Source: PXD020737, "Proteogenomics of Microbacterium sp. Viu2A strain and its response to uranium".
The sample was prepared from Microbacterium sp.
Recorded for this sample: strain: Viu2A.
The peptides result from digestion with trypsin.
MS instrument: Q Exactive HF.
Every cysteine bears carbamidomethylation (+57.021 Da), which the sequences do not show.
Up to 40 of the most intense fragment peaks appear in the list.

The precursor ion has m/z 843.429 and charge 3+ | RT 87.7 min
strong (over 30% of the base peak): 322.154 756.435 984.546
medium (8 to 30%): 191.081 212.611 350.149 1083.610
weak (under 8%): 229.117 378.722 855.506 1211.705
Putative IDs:
- YWAGEKAPNNWQVEVPGGTLGVR [uncertain, 60%]
- anything else [uncertain, 40%]
Measured neutral mass: 2527.265 Da
Explained peaks:
- 229.12: int(VE)
- 322.15: a2
- 350.15: b2
- 378.72: y8++
- 756.44: y8
- 855.51: y9
- 984.55: y10
- 1083.61: y11